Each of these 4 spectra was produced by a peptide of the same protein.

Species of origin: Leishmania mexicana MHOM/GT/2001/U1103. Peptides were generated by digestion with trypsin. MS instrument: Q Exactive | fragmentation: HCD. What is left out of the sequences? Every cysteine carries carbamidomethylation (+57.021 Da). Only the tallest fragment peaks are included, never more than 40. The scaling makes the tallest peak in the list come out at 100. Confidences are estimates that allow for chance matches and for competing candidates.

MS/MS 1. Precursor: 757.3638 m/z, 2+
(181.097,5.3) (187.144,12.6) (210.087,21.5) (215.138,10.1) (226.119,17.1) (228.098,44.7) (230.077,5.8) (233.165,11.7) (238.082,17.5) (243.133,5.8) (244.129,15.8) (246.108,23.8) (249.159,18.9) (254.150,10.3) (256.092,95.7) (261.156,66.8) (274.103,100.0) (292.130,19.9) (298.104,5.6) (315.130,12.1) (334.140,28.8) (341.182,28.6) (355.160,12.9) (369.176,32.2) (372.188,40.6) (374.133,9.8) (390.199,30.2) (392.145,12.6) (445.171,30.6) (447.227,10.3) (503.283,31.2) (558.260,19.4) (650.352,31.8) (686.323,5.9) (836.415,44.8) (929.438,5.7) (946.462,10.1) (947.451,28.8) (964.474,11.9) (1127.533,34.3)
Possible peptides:
* DGTLYQGEFLENK: almost certain, 99%
Peak labels: 274.103: b3 | 256.092: b3-H2O | 261.156: y2 | 836.415: y7 | 372.188: y3-H2O | 1127.533: y9 | 369.176: b4-H2O | 650.352: y5 | 503.283: y4 | 390.199: y3 | 947.451: y8-NH3 | 334.140: int GEF | 246.108: a3 | 292.130: int YQ | 244.129: y2-NH3 | 187.144: int TL-CO | 315.130: int QGE | 964.474: y8 | 447.227: int GEFL | 946.462: y8-H2O | 215.138: int TL | 243.133: int LE

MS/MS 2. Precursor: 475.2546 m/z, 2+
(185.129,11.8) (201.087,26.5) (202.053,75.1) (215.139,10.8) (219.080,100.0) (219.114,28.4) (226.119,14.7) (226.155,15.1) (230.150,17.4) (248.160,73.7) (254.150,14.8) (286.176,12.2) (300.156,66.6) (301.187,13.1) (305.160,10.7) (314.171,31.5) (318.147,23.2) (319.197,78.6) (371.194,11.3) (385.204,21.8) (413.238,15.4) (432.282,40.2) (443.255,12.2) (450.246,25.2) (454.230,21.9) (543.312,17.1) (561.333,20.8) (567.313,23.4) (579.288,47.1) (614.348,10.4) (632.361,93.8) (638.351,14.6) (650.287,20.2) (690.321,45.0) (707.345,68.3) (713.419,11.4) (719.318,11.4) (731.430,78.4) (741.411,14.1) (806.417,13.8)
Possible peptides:
* AM(ox)VAEIATK: almost certain, 99%
Peak labels: 219.080: b2 | 632.361: y6 | 319.197: y3 | 731.430: y7 | 248.160: y2 | 300.156: int VAE | 432.282: y4 | 314.171: int AEI | 201.087: int AE | 567.313: b6-CH4SO | 318.147: b3 | 454.230: b5-CH4SO | 230.150: y2-H2O | 543.312: y5-H2O | 413.238: int VAEI | 254.150: b3-CH4SO | 638.351: b7-CH4SO | 301.187: y3-H2O | 443.255: precursor-CH4SO^2 | 286.176: int IAT | 185.129: int IA | 713.419: y7-H2O | 614.348: y6-H2O
Probable second peptide in the scan: GSVQEQFR/2 at m/z 475.74, with 450.246: y3 | 579.288: y4 | 707.345: y5 | 806.417: y6

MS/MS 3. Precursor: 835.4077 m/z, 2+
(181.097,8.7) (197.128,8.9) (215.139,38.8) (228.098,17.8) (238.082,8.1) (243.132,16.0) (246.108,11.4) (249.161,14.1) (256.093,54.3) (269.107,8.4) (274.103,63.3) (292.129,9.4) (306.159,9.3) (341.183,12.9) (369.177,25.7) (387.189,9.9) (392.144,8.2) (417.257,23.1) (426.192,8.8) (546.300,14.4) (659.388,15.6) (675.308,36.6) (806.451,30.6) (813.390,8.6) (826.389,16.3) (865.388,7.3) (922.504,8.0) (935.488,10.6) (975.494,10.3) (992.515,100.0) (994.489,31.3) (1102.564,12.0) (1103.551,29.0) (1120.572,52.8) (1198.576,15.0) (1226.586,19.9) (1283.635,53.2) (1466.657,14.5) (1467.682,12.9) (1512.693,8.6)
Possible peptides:
* DGTLYQGEFLENKR: highly likely, 90%
Peak labels: 992.515: y8 | 274.103: b3 | 256.093: b3-H2O | 1283.635: y10 | 1120.572: y9 | 215.139: int TL | 806.451: y6 | 1103.551: y9-NH3 | 369.177: b4-H2O | 417.257: y3 | 243.132: int LE | 659.388: y5 | 546.300: y4 | 1102.564: y9-H2O | 246.108: a3 | 935.488: y7 | 975.494: y8-NH3 | 387.189: b4 | 292.129: int YQ | 197.128: int TL-H2O

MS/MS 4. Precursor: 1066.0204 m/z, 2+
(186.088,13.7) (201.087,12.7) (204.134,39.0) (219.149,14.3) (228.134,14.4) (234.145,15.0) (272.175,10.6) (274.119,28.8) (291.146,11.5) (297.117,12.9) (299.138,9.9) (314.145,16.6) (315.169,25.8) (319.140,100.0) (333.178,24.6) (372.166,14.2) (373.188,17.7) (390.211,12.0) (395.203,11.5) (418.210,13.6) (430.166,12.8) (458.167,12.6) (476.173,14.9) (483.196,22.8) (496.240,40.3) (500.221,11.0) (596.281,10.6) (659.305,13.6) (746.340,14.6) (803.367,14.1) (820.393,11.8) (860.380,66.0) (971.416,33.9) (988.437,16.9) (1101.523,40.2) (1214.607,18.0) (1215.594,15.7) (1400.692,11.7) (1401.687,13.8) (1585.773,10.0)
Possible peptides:
* GNFVQGQWILQGGSYYEGK: almost certain, 99%
Peak labels: 319.140: b3 | 860.380: y8 | 496.240: y4 | 1101.523: y10 | 204.134: y2 | 971.416: y9-NH3 | 315.169: y3-H2O | 333.178: y3 | 1214.607: y11 | 988.437: y9 | 314.145: int QGQ | 746.340: y6 | 228.134: int VQ | 372.166: int GQW | 803.367: y7 | 1401.687: y12 iso1 | 186.088: int QG | 659.305: y5 | 418.210: b4 | 1400.692: y12 | 291.146: a3 | 1585.773: y14

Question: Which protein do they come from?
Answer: MORN repeat-containing protein (LMXM_03_0970, E9AJY1).

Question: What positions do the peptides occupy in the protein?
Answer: AMVAEIATK (150-158), DGTLYQGEFLENK (197-209), DGTLYQGEFLENKR (197-210), GNFVQGQWILQGGSYYEGK (254-272).

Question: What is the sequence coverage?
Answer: 13% of the protein: 42 of 325 residues.